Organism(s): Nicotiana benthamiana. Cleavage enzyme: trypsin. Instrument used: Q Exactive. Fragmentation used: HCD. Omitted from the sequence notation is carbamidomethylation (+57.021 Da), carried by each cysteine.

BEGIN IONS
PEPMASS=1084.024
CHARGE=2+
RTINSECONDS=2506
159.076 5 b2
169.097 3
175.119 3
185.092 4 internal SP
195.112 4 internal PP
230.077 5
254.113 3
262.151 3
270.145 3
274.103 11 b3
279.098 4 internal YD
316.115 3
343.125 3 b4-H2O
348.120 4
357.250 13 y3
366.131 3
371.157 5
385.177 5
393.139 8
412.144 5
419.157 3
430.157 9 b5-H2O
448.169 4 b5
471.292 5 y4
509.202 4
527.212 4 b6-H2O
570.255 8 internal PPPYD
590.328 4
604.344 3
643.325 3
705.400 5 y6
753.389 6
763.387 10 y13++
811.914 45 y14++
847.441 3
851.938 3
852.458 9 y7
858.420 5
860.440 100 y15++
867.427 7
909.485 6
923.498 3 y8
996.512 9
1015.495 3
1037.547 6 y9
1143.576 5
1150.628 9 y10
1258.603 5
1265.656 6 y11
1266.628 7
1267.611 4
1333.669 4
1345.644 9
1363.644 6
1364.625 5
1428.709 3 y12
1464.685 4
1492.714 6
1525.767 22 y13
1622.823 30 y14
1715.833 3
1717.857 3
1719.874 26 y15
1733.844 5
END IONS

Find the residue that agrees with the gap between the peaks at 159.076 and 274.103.
Observed 115.027, residue mass 115.027, matched to aspartate (D).

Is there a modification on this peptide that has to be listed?
Modifications to report: none.

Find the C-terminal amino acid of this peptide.
Lysine, symbol K.

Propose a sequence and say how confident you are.
1) SADSSPPPYDLNAFSFNPIK (confidence 99%)

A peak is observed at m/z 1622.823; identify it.
Ion y14 is the peak at m/z 1622.823: the last 14 residues (PPYDLNAFSFNPIK), charge 1+.

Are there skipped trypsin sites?
No.